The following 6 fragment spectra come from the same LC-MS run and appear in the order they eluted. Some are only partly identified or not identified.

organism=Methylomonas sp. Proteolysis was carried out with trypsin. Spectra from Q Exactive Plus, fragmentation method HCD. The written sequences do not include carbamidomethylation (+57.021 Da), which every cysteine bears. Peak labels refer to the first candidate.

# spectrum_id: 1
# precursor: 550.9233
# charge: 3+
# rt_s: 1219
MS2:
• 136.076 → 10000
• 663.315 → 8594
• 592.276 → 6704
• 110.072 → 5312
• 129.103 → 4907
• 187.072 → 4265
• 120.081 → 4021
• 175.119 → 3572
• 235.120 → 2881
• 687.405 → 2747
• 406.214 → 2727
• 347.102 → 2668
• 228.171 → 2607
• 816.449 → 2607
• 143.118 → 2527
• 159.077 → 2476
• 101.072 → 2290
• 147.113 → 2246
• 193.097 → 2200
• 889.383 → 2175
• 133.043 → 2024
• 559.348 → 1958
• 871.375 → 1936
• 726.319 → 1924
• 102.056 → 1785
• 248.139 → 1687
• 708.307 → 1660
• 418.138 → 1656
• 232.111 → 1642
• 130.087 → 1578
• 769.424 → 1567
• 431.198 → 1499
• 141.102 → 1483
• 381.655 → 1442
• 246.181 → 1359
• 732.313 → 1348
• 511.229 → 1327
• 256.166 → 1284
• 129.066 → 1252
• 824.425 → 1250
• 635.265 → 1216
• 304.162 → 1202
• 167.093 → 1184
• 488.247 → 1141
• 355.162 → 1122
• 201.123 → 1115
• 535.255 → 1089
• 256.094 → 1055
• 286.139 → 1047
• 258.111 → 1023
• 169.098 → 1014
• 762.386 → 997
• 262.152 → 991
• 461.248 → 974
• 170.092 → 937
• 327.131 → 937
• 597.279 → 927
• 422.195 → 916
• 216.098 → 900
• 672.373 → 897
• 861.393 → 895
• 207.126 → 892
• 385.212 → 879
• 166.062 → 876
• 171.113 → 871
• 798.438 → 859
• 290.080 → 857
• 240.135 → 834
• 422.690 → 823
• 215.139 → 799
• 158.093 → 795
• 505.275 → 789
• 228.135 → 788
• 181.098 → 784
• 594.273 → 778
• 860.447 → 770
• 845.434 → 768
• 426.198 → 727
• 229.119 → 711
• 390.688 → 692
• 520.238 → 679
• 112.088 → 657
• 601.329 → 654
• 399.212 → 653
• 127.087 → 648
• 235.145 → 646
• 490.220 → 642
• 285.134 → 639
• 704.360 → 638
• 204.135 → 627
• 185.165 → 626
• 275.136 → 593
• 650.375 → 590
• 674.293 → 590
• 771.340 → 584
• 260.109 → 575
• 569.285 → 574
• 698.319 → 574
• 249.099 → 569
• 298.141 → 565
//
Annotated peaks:
m/z 102.056: E immonium
m/z 110.072: H immonium
m/z 120.081: F immonium
m/z 129.103: y1-H2O
m/z 130.087: y1-NH3
m/z 133.043: C(cam) immonium
m/z 136.076: Y immonium
m/z 147.113: y1
m/z 216.098: b3
m/z 228.135: int. VAG
m/z 228.171: y2-H2O
m/z 246.181: y2
m/z 258.111: int. AGE
m/z 347.102: int. GEC
m/z 406.214: y3
m/z 418.138: int. AGEC
m/z 511.229: int. PHFE
m/z 535.255: y4
m/z 569.285: a6
m/z 592.276: y5
m/z 597.279: b6
m/z 663.315: y6
m/z 674.293: int. PHFEY
m/z 708.307: b7-H2O
m/z 726.319: b7
m/z 762.386: y7
m/z 861.393: a8
m/z 871.375: b8-H2O
m/z 889.383: b8
Proposed peptides: {"GGTPHFEYVAGECVK": "99%"}
PTMs: only the fixed ones; Error: -1.6 ppm; Bonds covered: 10 of 14; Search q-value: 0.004; Observed mass: 1649.748 Da

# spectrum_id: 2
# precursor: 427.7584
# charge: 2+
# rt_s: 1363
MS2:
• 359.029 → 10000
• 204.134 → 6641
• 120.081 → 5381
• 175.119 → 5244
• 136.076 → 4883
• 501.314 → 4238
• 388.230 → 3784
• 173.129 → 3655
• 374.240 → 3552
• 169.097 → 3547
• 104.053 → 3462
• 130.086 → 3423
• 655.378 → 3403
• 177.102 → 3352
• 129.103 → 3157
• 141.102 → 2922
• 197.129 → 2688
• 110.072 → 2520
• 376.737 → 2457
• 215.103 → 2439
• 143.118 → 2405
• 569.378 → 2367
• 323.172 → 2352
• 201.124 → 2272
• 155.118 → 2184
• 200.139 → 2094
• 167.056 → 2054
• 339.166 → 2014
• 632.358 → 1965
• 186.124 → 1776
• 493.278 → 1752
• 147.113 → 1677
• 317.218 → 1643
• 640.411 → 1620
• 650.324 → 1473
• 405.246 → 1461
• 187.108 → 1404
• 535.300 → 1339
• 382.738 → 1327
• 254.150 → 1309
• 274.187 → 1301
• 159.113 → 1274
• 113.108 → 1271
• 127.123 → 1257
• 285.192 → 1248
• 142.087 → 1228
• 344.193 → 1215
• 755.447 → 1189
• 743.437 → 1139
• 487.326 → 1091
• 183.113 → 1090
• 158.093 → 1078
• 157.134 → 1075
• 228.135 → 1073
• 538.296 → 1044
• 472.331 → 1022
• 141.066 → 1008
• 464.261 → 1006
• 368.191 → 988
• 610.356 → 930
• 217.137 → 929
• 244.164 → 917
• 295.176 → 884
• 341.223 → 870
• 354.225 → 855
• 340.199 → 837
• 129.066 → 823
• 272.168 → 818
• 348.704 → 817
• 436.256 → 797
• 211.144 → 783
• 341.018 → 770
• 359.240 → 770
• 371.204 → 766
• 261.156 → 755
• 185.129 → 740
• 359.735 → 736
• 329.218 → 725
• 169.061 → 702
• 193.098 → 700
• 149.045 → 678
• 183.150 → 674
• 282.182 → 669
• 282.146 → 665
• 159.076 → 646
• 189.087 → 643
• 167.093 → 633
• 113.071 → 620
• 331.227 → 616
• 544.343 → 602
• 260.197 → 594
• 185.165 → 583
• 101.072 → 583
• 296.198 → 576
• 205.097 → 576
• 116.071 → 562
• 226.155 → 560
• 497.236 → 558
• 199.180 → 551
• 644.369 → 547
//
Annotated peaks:
m/z 158.093: y1-NH3
m/z 175.119: y1
m/z 187.108: a2
m/z 215.103: b2
m/z 285.192: y5^2+
m/z 359.240: y3
m/z 569.378: y5
m/z 640.411: y6
m/z 755.447: y7
Proposed peptides: {"VDAPLLAR": "45%", "VDAPILAR": "45%"}
Observed mass: 853.502 Da

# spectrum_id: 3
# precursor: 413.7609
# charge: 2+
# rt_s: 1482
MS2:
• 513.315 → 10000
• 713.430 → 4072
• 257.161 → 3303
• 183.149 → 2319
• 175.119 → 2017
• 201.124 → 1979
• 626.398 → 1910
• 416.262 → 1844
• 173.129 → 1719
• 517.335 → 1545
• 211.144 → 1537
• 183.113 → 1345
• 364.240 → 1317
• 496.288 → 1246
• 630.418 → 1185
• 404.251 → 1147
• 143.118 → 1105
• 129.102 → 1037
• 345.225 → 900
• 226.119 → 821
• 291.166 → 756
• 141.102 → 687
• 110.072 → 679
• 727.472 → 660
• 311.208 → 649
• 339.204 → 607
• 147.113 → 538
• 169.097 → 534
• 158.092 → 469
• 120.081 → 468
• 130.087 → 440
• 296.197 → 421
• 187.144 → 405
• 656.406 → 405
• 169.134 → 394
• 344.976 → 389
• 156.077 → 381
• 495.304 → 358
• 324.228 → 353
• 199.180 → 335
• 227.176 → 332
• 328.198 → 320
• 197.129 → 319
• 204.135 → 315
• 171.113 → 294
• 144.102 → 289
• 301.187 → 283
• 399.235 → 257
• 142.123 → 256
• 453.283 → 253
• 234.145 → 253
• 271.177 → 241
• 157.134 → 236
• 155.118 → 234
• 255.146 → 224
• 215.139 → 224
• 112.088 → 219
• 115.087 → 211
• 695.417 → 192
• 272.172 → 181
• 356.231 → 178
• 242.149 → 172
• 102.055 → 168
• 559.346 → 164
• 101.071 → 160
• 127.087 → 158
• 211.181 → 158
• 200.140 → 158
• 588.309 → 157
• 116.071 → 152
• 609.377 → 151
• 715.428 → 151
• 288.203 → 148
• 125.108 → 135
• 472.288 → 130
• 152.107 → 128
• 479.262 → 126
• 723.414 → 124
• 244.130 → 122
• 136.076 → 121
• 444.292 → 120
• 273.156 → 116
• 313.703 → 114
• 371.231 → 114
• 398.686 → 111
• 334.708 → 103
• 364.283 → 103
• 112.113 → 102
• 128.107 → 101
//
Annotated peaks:
m/z 112.088: R-NH3 immonium
m/z 141.102: int. PA-CO
m/z 143.118: int. GI-CO
m/z 158.092: y1-NH3
m/z 169.097: int. PA
m/z 171.113: int. GI
m/z 173.129: a2
m/z 175.119: y1
m/z 183.113: b2-H2O
m/z 183.149: int. LP-CO
m/z 201.124: b2
m/z 211.144: int. LP
m/z 226.119: int. PAG
m/z 242.149: int. AGI
m/z 257.161: y5^2+
m/z 271.177: y2-NH3
m/z 288.203: y2
m/z 296.197: b3-H2O
m/z 313.703: y6^2+
m/z 328.198: y3-NH3
m/z 339.204: int. LPAG
m/z 345.225: y3
m/z 399.235: y4-NH3
m/z 416.262: y4
m/z 496.288: y5-NH3
m/z 513.315: y5
m/z 609.377: y6-NH3
m/z 626.398: y6
m/z 695.417: y7-H2O
m/z 713.430: y7
Proposed peptides: {"ISLPAGIR": "99%"}
PTMs: none; Error: +0.0 ppm; Bonds covered: 7 of 7; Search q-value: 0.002; Observed mass: 825.507 Da

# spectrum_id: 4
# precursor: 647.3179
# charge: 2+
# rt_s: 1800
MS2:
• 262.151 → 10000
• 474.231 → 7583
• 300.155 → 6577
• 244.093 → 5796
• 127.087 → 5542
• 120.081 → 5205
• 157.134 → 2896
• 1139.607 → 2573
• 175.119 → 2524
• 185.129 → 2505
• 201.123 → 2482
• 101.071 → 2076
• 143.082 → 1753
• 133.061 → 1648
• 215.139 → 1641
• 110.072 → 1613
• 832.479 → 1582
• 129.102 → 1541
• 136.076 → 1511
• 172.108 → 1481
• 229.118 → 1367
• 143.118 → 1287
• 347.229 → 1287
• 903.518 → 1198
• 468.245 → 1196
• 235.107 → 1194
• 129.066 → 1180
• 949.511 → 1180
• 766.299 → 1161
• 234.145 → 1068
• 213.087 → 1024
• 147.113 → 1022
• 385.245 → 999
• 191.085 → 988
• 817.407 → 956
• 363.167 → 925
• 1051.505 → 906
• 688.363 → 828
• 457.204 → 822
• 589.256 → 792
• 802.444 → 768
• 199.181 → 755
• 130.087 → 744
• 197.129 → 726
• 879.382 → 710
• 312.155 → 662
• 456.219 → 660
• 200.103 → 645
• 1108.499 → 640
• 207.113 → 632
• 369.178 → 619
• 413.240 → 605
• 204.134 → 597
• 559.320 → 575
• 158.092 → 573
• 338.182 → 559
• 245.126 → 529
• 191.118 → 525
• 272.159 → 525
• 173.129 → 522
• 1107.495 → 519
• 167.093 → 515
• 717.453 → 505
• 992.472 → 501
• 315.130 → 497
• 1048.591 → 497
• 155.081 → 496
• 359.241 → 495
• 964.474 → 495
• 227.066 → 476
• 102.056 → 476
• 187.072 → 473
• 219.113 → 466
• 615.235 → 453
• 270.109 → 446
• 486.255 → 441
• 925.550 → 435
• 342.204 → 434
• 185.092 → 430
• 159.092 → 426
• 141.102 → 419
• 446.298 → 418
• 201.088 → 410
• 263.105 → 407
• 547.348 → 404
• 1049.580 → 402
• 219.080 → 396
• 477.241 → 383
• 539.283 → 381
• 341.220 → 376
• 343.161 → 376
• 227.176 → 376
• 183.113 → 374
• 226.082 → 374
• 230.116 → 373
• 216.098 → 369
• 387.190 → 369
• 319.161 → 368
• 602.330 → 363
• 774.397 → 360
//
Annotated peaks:
m/z 102.056: a1
m/z 120.081: F immonium
m/z 158.092: y1-NH3
m/z 175.119: y1
m/z 215.139: a2
m/z 312.155: b3-H2O
m/z 359.241: y3
m/z 474.231: y8-NH3^2+
m/z 559.320: y5
m/z 688.363: y6
m/z 817.407: y7
m/z 964.474: y8
m/z 1051.505: y9
Proposed peptides: {"ELSFEEAEALR": "90%"}
PTMs: none; Error: -2.8 ppm; Bonds covered: 7 of 10; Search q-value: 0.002; Observed mass: 1292.621 Da

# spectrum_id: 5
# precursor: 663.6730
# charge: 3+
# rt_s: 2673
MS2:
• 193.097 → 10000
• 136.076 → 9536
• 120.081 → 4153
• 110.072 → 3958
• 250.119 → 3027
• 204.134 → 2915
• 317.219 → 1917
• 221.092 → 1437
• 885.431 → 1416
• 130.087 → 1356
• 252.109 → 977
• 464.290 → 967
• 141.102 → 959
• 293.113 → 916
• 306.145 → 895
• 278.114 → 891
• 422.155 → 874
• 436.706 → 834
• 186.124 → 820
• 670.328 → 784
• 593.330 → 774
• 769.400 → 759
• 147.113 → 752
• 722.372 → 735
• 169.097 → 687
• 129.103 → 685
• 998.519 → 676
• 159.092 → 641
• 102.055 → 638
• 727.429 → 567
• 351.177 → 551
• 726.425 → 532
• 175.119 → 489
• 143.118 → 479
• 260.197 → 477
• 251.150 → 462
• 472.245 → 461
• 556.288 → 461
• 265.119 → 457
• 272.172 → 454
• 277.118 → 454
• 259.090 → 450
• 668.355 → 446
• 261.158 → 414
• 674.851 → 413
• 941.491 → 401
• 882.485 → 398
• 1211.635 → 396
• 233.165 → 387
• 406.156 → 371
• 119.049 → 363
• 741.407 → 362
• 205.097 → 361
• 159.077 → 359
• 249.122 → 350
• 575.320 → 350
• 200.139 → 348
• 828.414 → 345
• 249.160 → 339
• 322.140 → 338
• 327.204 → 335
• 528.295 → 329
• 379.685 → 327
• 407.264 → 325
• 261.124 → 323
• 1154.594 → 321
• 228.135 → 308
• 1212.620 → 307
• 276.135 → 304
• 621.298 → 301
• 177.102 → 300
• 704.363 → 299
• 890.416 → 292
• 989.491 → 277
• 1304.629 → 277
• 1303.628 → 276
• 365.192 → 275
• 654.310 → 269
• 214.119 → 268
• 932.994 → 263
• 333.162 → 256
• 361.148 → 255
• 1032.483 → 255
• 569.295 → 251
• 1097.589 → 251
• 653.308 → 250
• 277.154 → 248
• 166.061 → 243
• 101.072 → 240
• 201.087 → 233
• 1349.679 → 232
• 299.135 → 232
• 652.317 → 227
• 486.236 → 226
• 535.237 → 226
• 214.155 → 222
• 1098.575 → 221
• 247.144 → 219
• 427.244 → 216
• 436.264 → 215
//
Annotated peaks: -
Proposed peptides: unassigned
Observed mass: 1987.997 Da

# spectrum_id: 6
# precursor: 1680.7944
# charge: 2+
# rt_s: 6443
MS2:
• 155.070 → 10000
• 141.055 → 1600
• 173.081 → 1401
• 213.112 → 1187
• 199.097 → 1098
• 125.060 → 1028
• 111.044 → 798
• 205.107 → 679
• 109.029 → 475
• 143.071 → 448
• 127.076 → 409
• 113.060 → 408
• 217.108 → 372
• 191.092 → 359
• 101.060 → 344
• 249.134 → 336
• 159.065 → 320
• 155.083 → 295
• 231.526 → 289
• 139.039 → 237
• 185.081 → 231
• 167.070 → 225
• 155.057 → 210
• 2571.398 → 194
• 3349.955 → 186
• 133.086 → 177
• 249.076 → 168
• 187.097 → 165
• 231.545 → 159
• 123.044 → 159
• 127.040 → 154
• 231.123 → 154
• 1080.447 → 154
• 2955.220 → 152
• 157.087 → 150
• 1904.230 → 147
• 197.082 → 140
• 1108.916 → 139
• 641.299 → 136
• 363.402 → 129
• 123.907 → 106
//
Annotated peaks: -
Proposed peptides: not identified
Observed mass: 3359.574 Da